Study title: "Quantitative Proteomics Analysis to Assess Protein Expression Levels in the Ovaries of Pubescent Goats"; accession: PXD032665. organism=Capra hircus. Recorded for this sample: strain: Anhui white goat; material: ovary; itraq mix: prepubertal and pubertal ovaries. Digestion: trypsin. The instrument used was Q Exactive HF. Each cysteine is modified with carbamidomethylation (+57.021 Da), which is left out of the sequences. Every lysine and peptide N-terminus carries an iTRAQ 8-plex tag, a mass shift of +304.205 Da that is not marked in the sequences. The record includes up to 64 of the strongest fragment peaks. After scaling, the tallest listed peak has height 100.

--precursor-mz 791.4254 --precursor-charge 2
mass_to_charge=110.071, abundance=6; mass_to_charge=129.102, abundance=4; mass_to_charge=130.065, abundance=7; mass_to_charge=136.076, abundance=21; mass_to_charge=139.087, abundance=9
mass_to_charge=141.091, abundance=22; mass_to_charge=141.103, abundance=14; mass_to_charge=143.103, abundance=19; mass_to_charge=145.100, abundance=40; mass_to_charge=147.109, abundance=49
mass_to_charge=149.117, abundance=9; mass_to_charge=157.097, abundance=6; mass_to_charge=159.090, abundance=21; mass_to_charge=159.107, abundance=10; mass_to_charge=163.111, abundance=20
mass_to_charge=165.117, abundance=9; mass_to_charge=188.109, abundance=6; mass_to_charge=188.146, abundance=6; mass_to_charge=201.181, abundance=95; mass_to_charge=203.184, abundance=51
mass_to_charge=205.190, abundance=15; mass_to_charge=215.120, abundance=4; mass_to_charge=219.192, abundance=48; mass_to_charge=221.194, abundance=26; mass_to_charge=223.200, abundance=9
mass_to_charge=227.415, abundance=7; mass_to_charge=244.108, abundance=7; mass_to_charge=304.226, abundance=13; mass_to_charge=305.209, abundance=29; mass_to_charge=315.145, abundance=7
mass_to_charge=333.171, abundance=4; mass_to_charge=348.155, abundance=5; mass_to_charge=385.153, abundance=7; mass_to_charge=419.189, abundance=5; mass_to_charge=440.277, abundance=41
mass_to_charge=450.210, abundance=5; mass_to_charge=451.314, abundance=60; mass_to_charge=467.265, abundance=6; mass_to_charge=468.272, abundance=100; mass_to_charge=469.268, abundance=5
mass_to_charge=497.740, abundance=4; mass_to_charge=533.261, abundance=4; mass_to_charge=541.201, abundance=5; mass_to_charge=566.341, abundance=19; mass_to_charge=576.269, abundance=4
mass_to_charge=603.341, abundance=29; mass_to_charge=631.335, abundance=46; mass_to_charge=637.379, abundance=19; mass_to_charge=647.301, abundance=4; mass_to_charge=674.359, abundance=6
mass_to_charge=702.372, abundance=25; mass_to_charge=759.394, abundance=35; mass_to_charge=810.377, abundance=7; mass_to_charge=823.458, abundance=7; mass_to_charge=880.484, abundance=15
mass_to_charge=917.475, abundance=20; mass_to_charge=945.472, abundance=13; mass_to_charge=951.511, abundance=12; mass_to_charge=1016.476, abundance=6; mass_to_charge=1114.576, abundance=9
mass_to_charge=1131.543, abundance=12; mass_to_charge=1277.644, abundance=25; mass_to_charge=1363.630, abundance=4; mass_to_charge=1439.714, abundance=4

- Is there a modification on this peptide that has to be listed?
  No, none to report.

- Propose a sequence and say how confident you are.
  YYAGWADK
ID confidence: high

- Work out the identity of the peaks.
  451.314,y1
566.341,y2
637.379,y3
823.458,y4
880.484,y5
951.511,y6
1114.576,y7
468.272,b1
631.335,b2
702.372,b3
759.394,b4
945.472,b5
1131.543,b7
440.277,a1
603.341,a2
917.475,a5
244.108,int(GW)
315.145,int(AGW)
136.076,Y immonium
159.090,W immonium
305.209,whole tag

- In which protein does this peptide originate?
  aldehyde dehydrogenase (NAD(+)) (ALDH2, A0A8C2RNY7), residues 151 to 158; it is shared, with other genes numbering 2.

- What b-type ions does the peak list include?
  b1, b2, b3, b4, b5 and b7.